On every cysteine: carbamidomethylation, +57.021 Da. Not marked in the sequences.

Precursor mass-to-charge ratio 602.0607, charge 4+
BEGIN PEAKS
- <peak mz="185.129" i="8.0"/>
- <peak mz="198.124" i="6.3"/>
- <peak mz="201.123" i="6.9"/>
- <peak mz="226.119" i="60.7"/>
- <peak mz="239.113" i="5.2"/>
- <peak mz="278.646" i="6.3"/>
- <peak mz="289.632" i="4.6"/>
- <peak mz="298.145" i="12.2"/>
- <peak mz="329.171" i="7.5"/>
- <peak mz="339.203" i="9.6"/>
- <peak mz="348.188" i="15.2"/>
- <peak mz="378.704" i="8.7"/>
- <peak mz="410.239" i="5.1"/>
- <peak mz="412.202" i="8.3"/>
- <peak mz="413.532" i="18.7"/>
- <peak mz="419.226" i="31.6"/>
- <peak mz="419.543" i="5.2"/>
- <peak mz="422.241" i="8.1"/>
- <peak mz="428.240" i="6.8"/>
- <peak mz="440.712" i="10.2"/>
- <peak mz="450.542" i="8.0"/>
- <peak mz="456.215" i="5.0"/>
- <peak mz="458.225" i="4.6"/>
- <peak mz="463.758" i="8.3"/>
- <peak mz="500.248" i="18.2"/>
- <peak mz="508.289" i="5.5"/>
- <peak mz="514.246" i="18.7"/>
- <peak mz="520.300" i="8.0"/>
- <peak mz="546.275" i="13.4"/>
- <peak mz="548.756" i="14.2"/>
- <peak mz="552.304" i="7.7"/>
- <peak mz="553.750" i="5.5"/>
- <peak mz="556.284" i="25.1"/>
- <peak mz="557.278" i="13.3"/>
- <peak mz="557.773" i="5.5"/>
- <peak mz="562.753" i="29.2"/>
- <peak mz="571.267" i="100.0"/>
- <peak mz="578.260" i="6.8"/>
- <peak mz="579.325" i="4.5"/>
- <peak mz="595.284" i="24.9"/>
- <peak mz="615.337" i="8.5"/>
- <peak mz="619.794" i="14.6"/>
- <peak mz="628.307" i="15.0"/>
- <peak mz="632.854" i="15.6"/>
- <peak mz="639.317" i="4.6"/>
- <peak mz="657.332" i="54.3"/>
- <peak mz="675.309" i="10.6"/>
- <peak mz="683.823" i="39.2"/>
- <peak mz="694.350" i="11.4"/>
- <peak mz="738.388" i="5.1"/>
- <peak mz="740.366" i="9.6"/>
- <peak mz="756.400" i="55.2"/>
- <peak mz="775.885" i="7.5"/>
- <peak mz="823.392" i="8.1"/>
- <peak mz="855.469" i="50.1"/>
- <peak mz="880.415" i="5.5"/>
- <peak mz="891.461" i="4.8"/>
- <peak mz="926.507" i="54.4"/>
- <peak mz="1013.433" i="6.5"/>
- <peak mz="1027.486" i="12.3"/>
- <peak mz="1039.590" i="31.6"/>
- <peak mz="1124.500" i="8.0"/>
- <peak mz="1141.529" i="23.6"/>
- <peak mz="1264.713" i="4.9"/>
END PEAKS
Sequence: KEAEHVEGFNPQLAVVTHAGGSK
Posterior probability: 99%
Modified residues: none
Bonds covered: 16 of 22
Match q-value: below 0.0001
Source protein: Proline--tRNA ligase (proS, Q1CXV1)
Position in protein: 83-105
Taxon: Myxococcus xanthus
Matched peaks:
  571.267 b10++
  226.119 int. PQ
  756.400 y8
  926.507 y10
  657.332 y7
  855.469 y9
  683.823 b12++
  419.226 y5
  1039.590 y11
  562.753 b10-NH3++
  556.284 y6
  595.284 b5
  1141.529 b10
  413.532 b11+++
  514.246 b9++
  632.854 y13++
  348.188 y4
  619.794 b11++
  1027.486 b9
  298.145 b5++
  694.350 b6
  675.309 b12-NH3++
  440.712 b8++
  339.203 int. PQL
  740.366 b13++
  378.704 y8++
  412.202 b7++
  463.758 y10++
  823.392 b7
  422.241 y13+++
  1124.500 b10-NH3
  520.300 y11++
  185.129 int. LA
  329.171 y7++
  775.885 b14++
  201.123 int. VT
  428.240 y9++
  578.260 b5-NH3
  198.124 int. PQ-CO
  278.646 y6++
  880.415 b8
  239.113 int. TH
  410.239 int. PQLA
  738.388 y8-H2O
  456.215 b12+++
  1264.713 y13
  458.225 b4
  639.317 y7-H2O
  289.632 b5-NH3++

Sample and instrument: The specimen is from Myxococcus xanthus DK 1622. Sample conditions: strain: DK1622 derivative. Digestion: trypsin. The mass spectrometer used for acquisition was Q Exactive.